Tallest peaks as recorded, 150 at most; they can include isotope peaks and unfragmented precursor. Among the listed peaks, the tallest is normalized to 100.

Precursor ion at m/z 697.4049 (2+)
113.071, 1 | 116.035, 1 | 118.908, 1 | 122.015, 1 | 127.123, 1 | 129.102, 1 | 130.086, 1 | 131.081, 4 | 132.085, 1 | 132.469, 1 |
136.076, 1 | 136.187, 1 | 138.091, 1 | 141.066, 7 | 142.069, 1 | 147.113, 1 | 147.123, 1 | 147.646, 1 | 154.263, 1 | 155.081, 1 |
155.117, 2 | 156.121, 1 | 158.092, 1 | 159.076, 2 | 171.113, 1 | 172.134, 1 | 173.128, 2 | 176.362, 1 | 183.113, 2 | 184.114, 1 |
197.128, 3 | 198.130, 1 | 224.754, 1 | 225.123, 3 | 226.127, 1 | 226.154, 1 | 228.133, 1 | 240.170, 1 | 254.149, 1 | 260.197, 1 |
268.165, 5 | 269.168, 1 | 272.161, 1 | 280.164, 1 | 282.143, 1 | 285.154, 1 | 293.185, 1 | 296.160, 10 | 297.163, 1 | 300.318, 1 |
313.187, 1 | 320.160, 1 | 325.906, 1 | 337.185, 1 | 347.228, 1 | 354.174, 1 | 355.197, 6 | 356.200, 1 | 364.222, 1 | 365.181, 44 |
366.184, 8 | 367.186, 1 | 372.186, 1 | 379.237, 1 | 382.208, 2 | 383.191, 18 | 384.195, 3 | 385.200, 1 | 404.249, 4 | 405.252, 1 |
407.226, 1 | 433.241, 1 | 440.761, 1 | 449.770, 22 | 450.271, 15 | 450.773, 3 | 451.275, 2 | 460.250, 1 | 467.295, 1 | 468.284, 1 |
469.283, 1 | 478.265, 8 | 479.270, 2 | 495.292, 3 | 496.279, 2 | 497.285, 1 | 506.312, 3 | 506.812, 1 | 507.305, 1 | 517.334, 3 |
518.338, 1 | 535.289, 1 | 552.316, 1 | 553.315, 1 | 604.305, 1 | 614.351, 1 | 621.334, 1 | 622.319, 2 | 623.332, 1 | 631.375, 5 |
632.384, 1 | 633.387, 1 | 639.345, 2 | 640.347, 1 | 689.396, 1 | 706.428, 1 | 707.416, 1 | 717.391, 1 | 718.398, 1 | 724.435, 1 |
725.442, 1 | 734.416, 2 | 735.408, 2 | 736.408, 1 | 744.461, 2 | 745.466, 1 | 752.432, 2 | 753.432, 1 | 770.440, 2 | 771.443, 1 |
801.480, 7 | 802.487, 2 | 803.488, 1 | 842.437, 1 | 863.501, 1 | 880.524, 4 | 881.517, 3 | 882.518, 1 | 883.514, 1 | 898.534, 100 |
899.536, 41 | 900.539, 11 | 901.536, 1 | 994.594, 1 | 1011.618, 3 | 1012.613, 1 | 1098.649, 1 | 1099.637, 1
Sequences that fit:
  [-17.0265]-QLASLPGLNLGSLK - 0.99
Elemental formula: C63H108N16O19; Matched intensity: 90%; Backbone bonds with an ion: 12 of 13; Protein match: Complexin-3 (CPLX3, Q8WVH0); Position in protein: 125-138; Protein's organism: Homo sapiens; Neutral mass: 1392.795 Da; Residues whose order the peaks leave open: Q1-L2
Fragment annotation:
y1	147.113
y2	260.197
y3	347.228
y4	404.249
y5	517.334
y6	631.375
y7	744.461
y8	801.480
y9	898.534
y9++	449.770
y10	1011.618
y10++	506.312
y11	1098.649
b2	225.123
b3	296.160
b4	383.191
b5	496.279
y1-H2O	129.102
y1-NH3	130.086
y6-NH3	614.351
y7-NH3++	364.222
y9-H2O	880.524
y9-H2O++	440.761
y10-NH3	994.594
b4-H2O	365.181
b5-H2O	478.265
a2	197.128
a3	268.165
a4	355.197
a5	468.284
AS-CO internal	131.081
AS-H2O internal	141.066
PG internal	155.081
AS internal	159.076
GL internal	171.113
LN internal	228.133
LAS-H2O internal	254.149
LAS internal	272.161
GLN internal	285.154
NLGS internal	372.186
PGLN internal	382.208
PGLNL internal	495.292
PGLNLG internal	552.316
AS-CO internal M+1	132.085
AS-H2O internal M+1	142.069
a2 M+1	198.130
b2 M+1	226.127
a3 M+1	269.168
b3 M+1	297.163
a4 M+1	356.200
b4-H2O M+1	366.184
b4-H2O M+2	367.186
b4 M+1	384.195
b4 M+2	385.200
y4 M+1	405.252
y9++ M+1	450.271
y9++ M+2	450.773
y9++ M+3	451.275
a5 M+1	469.283
b5-H2O M+1	479.270
b5 M+1	497.285
y10++ M+1	506.812
y5 M+1	518.338
PGLNLG internal M+1	553.315
y6 M+1	632.384
y6 M+2	633.387
y7 M+1	745.466
y8 M+1	802.487
y8 M+2	803.488
y9 M+1	899.536
y9 M+2	900.539
y9 M+3	901.536
y10 M+1	1012.613

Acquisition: Organism: Homo sapiens. Fragmentation: HCD.